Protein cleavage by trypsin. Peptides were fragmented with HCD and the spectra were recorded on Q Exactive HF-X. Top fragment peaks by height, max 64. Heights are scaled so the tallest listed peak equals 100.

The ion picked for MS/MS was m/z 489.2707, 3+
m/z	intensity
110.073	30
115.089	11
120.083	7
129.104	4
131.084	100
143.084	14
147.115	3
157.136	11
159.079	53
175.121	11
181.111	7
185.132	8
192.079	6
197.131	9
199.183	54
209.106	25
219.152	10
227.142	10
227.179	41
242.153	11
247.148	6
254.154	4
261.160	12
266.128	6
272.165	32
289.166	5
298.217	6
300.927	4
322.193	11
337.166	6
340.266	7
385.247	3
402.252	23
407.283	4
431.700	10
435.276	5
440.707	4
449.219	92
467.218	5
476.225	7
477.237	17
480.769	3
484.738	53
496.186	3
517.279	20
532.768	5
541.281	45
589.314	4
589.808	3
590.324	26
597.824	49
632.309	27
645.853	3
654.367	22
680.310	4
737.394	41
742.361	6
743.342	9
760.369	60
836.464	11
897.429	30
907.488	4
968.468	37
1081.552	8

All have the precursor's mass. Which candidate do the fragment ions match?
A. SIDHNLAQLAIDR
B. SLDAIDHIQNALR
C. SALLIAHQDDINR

Pick C, SALLIAHQDDINR. b and y ions matched: 1 for A, 1 for B and 17 for C.

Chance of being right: 0.99
Ion assignments:
110.073	imm(H)
131.084	a2
157.136	int. AL-CO
159.079	b2
175.121	y1
181.111	int. AH-CO
185.132	int. AL
199.183	int. LL-CO
209.106	int. AH
227.179	int. LL
254.154	b3-H2O
266.128	int. HQ
272.165	b3
289.166	y2
298.217	int. ALL
322.193	int. IAH
337.166	int. AHQ
340.266	int. LLI
385.247	b4
402.252	y3
435.276	int. LIAH
440.707	y7-NH3(2+)
449.219	y7(2+)
476.225	y8-NH3(2+)
484.738	y8(2+)
496.186	int. HQDD
517.279	y4
532.768	y9-NH3(2+)
541.281	y9(2+)
597.824	y10(2+)
632.309	y5
645.853	y11-NH3(2+)
654.367	y11(2+)
742.361	y6-H2O
743.342	y6-NH3
760.369	y6
897.429	y7
968.468	y8
1081.552	y9
Probably co-isolated: AAVFLSENK, charge 2, m/z 489.77; its peaks: b2 143.084, y1 147.115, b3 242.153, y2 261.160, y4 477.237, y5 590.324, y6 737.394, y7 836.464